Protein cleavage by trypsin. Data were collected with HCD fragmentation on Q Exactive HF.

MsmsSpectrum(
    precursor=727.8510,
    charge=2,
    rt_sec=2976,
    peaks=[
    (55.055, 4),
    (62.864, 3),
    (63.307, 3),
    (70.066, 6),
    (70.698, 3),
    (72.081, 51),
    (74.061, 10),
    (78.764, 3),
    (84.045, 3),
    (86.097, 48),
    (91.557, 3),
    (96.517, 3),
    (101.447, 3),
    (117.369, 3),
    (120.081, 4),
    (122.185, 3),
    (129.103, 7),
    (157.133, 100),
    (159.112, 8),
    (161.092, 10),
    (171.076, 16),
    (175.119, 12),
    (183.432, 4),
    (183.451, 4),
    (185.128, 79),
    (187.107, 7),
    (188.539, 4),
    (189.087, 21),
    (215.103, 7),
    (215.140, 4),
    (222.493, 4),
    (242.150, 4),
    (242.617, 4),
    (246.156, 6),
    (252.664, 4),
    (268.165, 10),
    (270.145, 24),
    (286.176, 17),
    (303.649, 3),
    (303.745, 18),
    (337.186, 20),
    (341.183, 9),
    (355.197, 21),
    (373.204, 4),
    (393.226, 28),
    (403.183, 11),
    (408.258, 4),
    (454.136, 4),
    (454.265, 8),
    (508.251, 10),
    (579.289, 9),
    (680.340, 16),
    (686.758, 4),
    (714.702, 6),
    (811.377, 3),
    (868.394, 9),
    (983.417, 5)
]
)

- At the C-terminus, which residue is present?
  Arginine, written R.

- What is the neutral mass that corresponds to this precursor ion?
  Result 1453.687 Da; calc: (m/z − 1.00728) × 2.

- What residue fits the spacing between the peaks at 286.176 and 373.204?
  Gap: 87.028 | Match: serine (S) | Residue mass: 87.032

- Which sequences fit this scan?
  - AITSVDGMTADFAR: 99%

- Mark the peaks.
  175.119,y1
246.156,y2
393.226,y3
508.251,y4
579.289,y5
680.340,y6
811.377,y7
868.394,y8
983.417,y9
185.128,b2
286.176,b3
373.204,b4
268.165,b3-H2O
355.197,b4-H2O
454.265,b5-H2O
157.133,a2
159.112,int SV-CO
161.092,int TS-CO
171.076,int TS-H2O
187.107,int SV
189.087,int TS
215.103,int VD
215.140,int IT
403.183,int TSVD
72.081,immonium V
74.061,immonium T
86.097,immonium L/I
120.081,immonium F

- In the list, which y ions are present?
  y1, y2, y3, y4, y5, y6, y7, y8 and y9.

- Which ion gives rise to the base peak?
  m/z 157.133 is assigned as a2, that is, the first 2 residues (AI), charge 1+, minus CO.